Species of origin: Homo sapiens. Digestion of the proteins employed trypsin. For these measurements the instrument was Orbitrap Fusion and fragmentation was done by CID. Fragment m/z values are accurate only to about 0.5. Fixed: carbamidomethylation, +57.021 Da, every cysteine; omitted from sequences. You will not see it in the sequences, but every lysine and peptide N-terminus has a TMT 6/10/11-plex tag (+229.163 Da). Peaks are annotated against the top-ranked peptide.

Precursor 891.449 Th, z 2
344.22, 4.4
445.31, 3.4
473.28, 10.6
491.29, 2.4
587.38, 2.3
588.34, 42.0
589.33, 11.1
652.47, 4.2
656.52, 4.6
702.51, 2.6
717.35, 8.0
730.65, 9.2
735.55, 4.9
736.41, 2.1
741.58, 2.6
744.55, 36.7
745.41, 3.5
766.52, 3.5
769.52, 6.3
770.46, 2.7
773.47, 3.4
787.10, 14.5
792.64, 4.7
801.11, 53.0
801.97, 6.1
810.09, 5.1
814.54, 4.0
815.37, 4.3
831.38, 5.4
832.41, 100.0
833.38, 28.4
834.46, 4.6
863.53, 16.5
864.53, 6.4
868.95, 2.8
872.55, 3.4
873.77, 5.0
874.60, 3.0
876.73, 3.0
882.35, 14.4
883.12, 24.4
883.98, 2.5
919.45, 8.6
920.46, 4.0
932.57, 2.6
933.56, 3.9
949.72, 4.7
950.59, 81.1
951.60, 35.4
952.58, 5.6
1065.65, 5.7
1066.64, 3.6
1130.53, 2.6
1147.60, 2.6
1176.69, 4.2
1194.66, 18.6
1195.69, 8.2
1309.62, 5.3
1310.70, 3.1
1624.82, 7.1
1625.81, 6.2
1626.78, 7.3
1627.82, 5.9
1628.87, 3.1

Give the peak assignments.
  652.47 y3
  766.52 y4
  863.53 y5
  950.59 y6
  1065.65 y7
  1194.66 y8
  1309.62 y9
  344.22 b1
  473.28 b2
  588.34 b3
  717.35 b4
  832.41 b5
  919.45 b6
  1130.53 b8
  744.55 b9^2
  801.11 b10^2
  932.57 y6-18
  933.56 y6-17
  1176.69 y8-18
  815.37 b5-17
  445.31 a2
  882.35 parent-18^2
  589.33 b3 iso1
  833.38 b5 iso1
  864.53 y5 iso1
  920.46 b6 iso1
  951.60 y6 iso1
  1066.64 y7 iso1
  1195.69 y8 iso1
  1310.70 y9 iso1

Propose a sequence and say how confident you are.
{"NEDEDSPNKLY": "high, 99%"}

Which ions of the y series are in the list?
y3, y4, y5, y6, y7, y8 and y9.

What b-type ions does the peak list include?
b1, b2, b3, b4, b5, b6, b8, b9 and b10.

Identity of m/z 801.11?
The ion observed at m/z 801.11 is b10^2. It represents the first 10 residues (NEDEDSPNKL), charge 2+.